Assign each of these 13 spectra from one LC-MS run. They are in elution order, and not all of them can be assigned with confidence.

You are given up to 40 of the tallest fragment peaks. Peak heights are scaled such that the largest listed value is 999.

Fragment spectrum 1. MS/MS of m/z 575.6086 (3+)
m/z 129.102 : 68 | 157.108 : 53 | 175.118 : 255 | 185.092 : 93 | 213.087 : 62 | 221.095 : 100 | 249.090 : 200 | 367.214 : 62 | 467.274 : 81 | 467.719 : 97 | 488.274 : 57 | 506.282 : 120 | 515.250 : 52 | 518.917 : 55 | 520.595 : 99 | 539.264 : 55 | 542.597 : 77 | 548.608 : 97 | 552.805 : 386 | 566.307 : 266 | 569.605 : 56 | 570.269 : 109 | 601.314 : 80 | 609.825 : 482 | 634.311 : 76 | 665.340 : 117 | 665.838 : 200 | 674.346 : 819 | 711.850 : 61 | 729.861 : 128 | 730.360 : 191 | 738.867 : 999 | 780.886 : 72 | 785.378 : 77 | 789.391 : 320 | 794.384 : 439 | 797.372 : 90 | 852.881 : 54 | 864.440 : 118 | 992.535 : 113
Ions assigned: y13++ at 738.87, y12++ at 674.35, y11++ at 609.83, y10++ at 552.81, y14++ at 789.39, y1 at 175.12, b2 at 249.09, y12-NH3++ at 665.84, y13-NH3++ at 730.36, y13-H2O++ at 729.86, y4 at 506.28, y12-H2O++ at 665.34, a2 at 221.10, b2-CH4SO at 185.09, y8++ at 467.27, y11-NH3++ at 601.31, y14-NH3++ at 780.89, y6++ at 367.21, y4-H2O at 488.27, prec-H2O+++ at 569.61, y1-H2O at 157.11
Top candidate: M[Oxidation]TEENGNSLARPPHR
P(correct): 99%

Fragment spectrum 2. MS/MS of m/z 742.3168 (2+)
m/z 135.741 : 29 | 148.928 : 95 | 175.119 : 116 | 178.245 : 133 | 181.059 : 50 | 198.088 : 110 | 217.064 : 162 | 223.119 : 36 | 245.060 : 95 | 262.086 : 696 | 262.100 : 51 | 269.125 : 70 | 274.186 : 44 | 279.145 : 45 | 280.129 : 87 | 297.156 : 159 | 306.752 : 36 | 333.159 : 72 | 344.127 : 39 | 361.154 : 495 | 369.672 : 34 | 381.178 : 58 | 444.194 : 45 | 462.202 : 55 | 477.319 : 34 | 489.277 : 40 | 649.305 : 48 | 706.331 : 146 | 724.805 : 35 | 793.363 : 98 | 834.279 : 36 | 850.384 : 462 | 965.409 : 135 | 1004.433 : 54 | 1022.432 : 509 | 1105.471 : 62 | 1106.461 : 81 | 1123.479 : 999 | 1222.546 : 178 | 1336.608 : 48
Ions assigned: y11 at 1123.48, b2 at 262.09, y10 at 1022.43, b3 at 361.15, y8 at 850.38, y12 at 1222.55, b3-CH4SO at 297.16, y6 at 706.33, y9 at 965.41, y1 at 175.12, b2-CH4SO at 198.09, y7 at 793.36, b2-NH3 at 245.06, y11-NH3 at 1106.46, a3 at 333.16, y11-H2O at 1105.47, b4 at 462.20, y5 at 649.31, b4-H2O at 444.19, y2 at 274.19, y4 at 489.28, b3-NH3 at 344.13
Top candidate: M[Oxidation]NVTGDGSGC[Carbamidomethyl]NTVR
P(correct): 99%

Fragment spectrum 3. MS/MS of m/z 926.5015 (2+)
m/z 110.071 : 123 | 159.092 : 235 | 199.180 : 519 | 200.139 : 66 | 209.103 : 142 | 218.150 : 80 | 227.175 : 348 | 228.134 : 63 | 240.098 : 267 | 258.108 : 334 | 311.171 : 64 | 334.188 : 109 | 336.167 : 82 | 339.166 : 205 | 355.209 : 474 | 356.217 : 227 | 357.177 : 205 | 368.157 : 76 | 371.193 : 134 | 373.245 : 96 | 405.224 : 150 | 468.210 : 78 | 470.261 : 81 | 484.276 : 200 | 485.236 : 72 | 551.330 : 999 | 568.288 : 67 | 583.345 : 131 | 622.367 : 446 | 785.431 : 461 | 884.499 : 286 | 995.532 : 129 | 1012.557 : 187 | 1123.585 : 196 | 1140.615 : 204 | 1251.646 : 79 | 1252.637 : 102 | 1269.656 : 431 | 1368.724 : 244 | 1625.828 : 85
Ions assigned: y5 at 551.33, a2 at 199.18, y3 at 355.21, y7 at 785.43, y6 at 622.37, y11 at 1269.66, b2 at 227.18, internal EQ at 258.11, y8 at 884.50, internal EQ-H2O at 240.10, y12 at 1368.72, b3 at 356.22, internal EQV at 357.18, internal EQV-H2O at 339.17, y10 at 1140.62, b4 at 484.28, y10-NH3 at 1123.59, y9 at 1012.56, internal APVH at 405.22, internal HA at 209.10, internal IEQ at 371.19, b5 at 583.35, y9-NH3 at 995.53, imm. H at 110.07, internal PVH at 334.19, y11-NH3 at 1252.64, y14 at 1625.83, internal IEQV at 470.26, y2 at 218.15, y11-H2O at 1251.65, internal QVEQ at 485.24, y2-H2O at 200.14, internal QV at 228.13
Top candidate: LIEQVEQQVYAPVHAK
P(correct): 99%

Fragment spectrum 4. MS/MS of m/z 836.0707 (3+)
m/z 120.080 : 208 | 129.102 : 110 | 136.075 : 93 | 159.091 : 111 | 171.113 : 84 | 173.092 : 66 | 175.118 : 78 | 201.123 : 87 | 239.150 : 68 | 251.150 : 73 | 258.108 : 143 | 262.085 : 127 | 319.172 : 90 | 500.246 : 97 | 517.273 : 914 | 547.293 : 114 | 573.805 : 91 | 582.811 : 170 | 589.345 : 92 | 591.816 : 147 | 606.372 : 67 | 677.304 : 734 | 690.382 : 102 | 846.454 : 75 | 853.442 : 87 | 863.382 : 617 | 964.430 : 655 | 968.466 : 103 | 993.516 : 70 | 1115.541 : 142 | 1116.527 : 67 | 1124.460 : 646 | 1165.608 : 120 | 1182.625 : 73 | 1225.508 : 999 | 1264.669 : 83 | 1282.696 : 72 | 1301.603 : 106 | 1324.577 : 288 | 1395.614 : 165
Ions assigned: y10 at 1225.51, y5 at 517.27, y6 at 677.30, y8 at 964.43, y9 at 1124.46, y7 at 863.38, y11 at 1324.58, b2-H2O++ at 120.08, b10-H2O++ at 582.81, y12 at 1395.61, b10++ at 591.82, internal EQ at 258.11, internal TC[Carbamidomethyl] at 262.09, b10-NH3 at 1165.61, b9-H2O++ at 547.29, imm. W at 159.09, y5-NH3 at 500.25, b5-NH3 at 589.35, y3 at 319.17, internal VT at 201.12, b11-NH3 at 1264.67, y1 at 175.12, b7-NH3 at 846.45, b10 at 1182.63, internal HL at 251.15, b8-NH3 at 993.52, b2-H2O at 239.15, b5 at 606.37, y19-H2O++ at 1116.53, internal TA at 173.09
Top candidate: QKHLVEQFTAVTC[Carbamidomethyl]TWC[Carbamidomethyl]PTGSR
P(correct): 99%
Probably co-isolated: IGEAGEFDYSGSQALK, 2+, precursor 836.40. Ions: b2 at 171.11, y7 at 690.38, y8 at 853.44, y9 at 968.47, y10 at 1115.54, y12 at 1301.60

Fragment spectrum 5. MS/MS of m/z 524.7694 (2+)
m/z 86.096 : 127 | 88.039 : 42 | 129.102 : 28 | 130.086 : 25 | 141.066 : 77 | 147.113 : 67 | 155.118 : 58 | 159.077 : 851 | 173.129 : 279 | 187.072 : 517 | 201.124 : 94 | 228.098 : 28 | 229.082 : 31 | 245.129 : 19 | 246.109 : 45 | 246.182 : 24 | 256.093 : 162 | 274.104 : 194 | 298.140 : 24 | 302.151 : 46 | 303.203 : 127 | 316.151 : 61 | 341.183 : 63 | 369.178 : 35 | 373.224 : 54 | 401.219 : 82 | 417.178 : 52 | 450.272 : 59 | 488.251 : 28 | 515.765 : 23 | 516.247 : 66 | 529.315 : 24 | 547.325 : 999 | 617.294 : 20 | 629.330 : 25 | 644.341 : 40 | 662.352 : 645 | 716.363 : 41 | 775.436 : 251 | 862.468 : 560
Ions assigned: y5 at 547.33, a2 at 159.08, y6 at 662.35, y8 at 862.47, b2 at 187.07, internal SI-CO at 173.13, y7 at 775.44, b3 at 274.10, b3-H2O at 256.09, imm. L/I at 86.10, y3 at 303.20, internal SI at 201.12, internal PFGV at 401.22, y1 at 147.11, internal SID at 316.15, y4 at 450.27, internal DPFG at 417.18, internal PFG at 302.15, a3 at 246.11, a1 at 88.04, y6-H2O at 644.34, b4-H2O at 369.18, y1-H2O at 129.10, y1-NH3 at 130.09, internal SID-H2O at 298.14, y2 at 246.18, prec-H2O++ at 515.77, internal PF at 245.13
Top candidate: DASIDPFGVK
P(correct): 99%

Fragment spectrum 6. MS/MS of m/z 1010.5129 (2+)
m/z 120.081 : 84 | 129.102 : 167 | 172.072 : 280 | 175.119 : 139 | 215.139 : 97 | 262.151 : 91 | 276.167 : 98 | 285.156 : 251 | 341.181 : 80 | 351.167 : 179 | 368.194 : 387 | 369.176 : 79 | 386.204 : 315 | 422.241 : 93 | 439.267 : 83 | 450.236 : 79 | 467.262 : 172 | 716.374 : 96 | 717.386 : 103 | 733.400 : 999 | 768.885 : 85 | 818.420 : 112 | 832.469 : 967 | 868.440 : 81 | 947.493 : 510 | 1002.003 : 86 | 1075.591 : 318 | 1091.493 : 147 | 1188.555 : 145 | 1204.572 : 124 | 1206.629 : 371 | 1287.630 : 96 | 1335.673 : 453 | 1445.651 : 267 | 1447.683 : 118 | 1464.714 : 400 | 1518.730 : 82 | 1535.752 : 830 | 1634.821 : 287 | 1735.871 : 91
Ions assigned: y6 at 733.40, y7 at 832.47, y13 at 1535.75, y8 at 947.49, y11 at 1335.67, y12 at 1464.71, b4-H2O at 368.19, y10 at 1206.63, y9 at 1075.59, b4 at 386.20, y14 at 1634.82, b2 at 172.07, b3 at 285.16, b5-H2O at 467.26, b11 at 1188.56, y1 at 175.12, y12-NH3 at 1447.68, internal LT at 215.14, b12 at 1287.63, y6-NH3 at 716.37, y15 at 1735.87, y2 at 262.15, prec-NH3++ at 1002.00, imm. F at 120.08, y13-NH3 at 1518.73, y15++ at 868.44, b4-NH3 at 369.18
Top candidate: GNLTVAEEMKDVPFNISR
P(correct): 99%

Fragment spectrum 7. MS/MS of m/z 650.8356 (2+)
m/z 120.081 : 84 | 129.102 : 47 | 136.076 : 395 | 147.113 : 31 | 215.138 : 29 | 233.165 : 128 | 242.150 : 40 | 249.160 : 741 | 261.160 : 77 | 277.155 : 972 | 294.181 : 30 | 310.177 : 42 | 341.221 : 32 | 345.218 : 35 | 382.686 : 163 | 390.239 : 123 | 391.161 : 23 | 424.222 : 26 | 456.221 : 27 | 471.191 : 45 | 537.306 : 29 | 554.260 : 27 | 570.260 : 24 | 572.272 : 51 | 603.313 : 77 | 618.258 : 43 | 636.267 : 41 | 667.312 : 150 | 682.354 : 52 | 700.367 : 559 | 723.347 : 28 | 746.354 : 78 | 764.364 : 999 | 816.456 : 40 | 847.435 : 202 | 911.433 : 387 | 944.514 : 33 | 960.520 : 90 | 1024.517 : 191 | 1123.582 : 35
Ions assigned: y6 at 764.36, b2 at 277.16, a2 at 249.16, y6-CH4SO at 700.37, imm. Y at 136.08, y7 at 911.43, y7-CH4SO at 847.44, y8 at 1024.52, y6++ at 382.69, y5 at 667.31, internal IF-CO at 233.17, b3 at 390.24, y8-CH4SO at 960.52, imm. F at 120.08, y6-H2O at 746.35, internal IF at 261.16, y5-CH4SO at 603.31, y1-H2O at 129.10, internal PPM[Oxidation]E at 471.19, internal PPM[Oxidation]EF at 618.26, y9-CH4SO at 1123.58, y1 at 147.11, y2 at 294.18, b4 at 537.31, y7++ at 456.22, y7-CH4SO++ at 424.22, y4 at 570.26
Top candidate: IYIFPPM[Oxidation]EFK
P(correct): 99%

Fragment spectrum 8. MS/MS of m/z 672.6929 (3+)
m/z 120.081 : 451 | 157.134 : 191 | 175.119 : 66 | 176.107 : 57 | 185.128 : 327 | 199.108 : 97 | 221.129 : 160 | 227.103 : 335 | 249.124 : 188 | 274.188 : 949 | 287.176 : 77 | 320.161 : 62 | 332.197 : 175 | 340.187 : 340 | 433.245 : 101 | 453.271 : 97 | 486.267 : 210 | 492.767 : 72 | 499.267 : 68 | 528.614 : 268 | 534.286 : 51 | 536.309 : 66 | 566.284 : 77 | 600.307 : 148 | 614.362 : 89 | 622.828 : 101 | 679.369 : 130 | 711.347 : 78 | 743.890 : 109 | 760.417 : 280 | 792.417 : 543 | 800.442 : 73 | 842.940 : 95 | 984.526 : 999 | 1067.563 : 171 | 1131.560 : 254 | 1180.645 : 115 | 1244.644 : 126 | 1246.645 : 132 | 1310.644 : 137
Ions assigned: y8 at 984.53, y2 at 274.19, y13++ at 792.42, imm. F at 120.08, internal PEI at 340.19, internal PE at 227.10, b2 at 185.13, y13-CH4SO++ at 760.42, y9 at 1131.56, y4 at 486.27, a2 at 157.13, internal FT at 249.12, b3 at 332.20, y9-CH4SO at 1067.56, internal FT-CO at 221.13, internal PEIIM[Oxidation] at 600.31, y11++ at 679.37, y10 at 1244.64, y10-CH4SO at 1180.65, y12++ at 743.89, b4 at 433.25, y10++ at 622.83, internal PEII at 453.27, internal TP at 199.11, y14++ at 842.94, y5 at 614.36, internal PSWKPD at 711.35, y9++ at 566.28, y6 at 800.44, y8++ at 492.77, internal PSWK at 499.27, y1 at 175.12, internal AFT at 320.16, y9-CH4SO++ at 534.29
Top candidate: LAFTPEIIM[Oxidation]PSWKPDVR
P(correct): 99%

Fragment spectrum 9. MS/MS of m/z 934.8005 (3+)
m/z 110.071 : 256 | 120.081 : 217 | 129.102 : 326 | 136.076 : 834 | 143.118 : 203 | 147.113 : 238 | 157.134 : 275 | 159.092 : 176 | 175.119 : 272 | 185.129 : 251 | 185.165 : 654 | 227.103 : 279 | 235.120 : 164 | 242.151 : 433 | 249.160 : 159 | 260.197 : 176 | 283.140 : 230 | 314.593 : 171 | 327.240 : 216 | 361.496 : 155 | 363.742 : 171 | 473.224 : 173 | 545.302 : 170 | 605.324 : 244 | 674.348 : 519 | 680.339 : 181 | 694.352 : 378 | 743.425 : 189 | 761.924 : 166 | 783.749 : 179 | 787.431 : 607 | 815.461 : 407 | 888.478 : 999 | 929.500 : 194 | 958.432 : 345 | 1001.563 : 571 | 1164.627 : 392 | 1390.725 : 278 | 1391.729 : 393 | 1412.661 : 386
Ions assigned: y7 at 888.48, imm. Y at 136.08, y6 at 787.43, y8 at 1001.56, y5 at 674.35, b3 at 242.15, y11 13C at 1391.73, y9 at 1164.63, b13 at 1412.66, internal EP at 227.10, y11 at 1390.73, a2 at 157.13, y1 at 175.12, imm. H at 110.07, b2 at 185.13, imm. W at 159.09, internal TIEE at 473.22, y4 at 545.30, internal PH at 235.12
Top candidate: ALGIWSPHYNGSEPEYITIEELQR
P(correct): 90%

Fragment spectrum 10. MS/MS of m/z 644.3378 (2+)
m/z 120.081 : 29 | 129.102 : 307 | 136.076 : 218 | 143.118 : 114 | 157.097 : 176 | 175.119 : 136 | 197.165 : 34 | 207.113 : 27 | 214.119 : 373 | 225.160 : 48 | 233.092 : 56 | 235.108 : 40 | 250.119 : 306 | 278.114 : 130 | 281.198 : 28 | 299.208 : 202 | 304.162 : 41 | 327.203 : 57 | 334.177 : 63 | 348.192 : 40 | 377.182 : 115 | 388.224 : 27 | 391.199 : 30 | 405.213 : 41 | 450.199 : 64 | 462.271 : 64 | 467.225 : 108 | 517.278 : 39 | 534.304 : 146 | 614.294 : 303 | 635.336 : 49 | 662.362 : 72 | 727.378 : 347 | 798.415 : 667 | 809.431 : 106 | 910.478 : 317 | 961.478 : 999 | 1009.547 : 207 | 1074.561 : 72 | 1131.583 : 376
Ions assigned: y7 at 961.48, y6 at 798.42, y9 at 1131.58, b3 at 214.12, y5 at 727.38, a2 at 129.10, y4 at 614.29, imm. Y at 136.08, a4 at 299.21, b2 at 157.10, y1 at 175.12, y3 at 467.23, y8 at 1074.56, y3-NH3 at 450.20, internal GLY at 334.18, b4 at 327.20, prec-H2O++ at 635.34, internal GLYA at 405.21, y2 at 304.16, internal YA at 235.11, internal LYA at 348.19, y6-NH3++ at 391.20, imm. F at 120.08, internal YA-CO at 207.11
Top candidate: GVGLYALFYER
P(correct): 99%

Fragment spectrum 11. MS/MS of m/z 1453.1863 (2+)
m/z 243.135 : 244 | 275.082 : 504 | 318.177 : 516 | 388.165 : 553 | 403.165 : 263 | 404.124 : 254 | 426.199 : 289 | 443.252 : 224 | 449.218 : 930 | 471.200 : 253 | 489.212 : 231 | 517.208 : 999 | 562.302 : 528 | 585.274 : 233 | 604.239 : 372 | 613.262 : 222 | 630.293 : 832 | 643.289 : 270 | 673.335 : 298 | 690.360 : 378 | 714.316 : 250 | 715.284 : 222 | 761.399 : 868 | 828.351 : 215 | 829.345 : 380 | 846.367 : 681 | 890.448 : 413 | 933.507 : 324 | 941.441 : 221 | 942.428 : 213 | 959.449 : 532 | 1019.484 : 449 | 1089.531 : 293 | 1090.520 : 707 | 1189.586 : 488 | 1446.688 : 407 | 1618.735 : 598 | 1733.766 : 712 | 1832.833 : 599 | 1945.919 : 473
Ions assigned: b4 at 517.21, b5 at 630.29, b7 at 846.37, internal C[Carbamidomethyl]NI at 388.17, b8 at 959.45, y3 at 318.18, b7-NH3 at 829.35, b3 at 403.17, internal EC[Carbamidomethyl]N at 404.12, b6-NH3 at 714.32, b2 at 243.14, a4 at 489.21, internal ITDI at 443.25, b5-NH3 at 613.26, b8-H2O at 941.44, b7-H2O at 828.35, b8-NH3 at 942.43
Top candidate: IEC[Carbamidomethyl]NITDIIVDGDQEVAEQAQVM[Oxidation]GNK
P(correct): 90%

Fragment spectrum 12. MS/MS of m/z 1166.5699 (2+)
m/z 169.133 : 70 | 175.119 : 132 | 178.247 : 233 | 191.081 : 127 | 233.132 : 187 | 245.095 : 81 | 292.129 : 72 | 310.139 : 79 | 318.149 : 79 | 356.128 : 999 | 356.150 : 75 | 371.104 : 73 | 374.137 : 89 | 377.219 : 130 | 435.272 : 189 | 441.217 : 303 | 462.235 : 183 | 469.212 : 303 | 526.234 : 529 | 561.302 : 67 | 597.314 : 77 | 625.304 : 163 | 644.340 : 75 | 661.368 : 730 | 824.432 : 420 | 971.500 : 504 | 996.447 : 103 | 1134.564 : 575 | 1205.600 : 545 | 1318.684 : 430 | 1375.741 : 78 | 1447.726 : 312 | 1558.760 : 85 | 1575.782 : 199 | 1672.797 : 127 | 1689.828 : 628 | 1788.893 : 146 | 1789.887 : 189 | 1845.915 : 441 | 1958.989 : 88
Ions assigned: b3-H2O at 356.13, y5 at 661.37, y13 at 1689.83, y8 at 1134.56, y9 at 1205.60, b5-H2O at 526.23, y7 at 971.50, y15 at 1845.92, y10 at 1318.68, y6 at 824.43, y11 at 1447.73, b4-H2O at 469.21, y12 at 1575.78, y3 at 435.27, y14 13C at 1789.89, b6-H2O at 625.30, y14 at 1788.89, y1 at 175.12, y13-NH3 at 1672.80, b9-H2O at 996.45, b3 at 374.14, y16 at 1958.99, y12-NH3 at 1558.76, internal PM[Oxidation] at 245.10, internal M[Oxidation]IG at 318.15, b3-CH4SO at 310.14, y5-NH3 at 644.34
Top candidate: EPM[Oxidation]IGVNQELAYFYPELFR
P(correct): 99%

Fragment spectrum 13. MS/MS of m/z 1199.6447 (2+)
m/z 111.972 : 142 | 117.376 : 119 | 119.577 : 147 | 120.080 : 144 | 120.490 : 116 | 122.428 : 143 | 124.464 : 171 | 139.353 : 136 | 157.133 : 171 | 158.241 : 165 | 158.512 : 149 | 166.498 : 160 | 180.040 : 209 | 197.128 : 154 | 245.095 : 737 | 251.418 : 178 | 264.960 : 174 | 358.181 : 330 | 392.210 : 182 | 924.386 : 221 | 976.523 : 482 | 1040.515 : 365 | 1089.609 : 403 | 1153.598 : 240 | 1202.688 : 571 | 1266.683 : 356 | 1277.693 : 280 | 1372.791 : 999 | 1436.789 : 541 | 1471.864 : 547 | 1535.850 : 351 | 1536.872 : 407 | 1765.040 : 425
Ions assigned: y13-CH4SO at 1372.79, y11-CH4SO at 1202.69, y14-CH4SO at 1471.86, y13 at 1436.79, y9-CH4SO at 976.52, y9 at 1040.52, y11 at 1266.68, y14 at 1535.85, internal PM[Oxidation]I at 358.18, y10 at 1153.60, a2 at 157.13, imm. F at 120.08
Top candidate: ALSFSPM[Oxidation]IVGIILGM[Oxidation]LYANSLR
P(correct): 60%

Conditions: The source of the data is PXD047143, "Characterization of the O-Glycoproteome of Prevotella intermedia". Species of origin: Prevotella intermedia ATCC 25611 = DSM 20706. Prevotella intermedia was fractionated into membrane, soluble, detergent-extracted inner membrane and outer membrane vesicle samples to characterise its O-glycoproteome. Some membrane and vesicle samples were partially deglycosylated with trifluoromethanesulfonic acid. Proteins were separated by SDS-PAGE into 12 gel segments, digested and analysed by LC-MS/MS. Sample conditions: strain: ATCC 25611. Digestion was done with trypsin. Spectra from Orbitrap Fusion Lumos.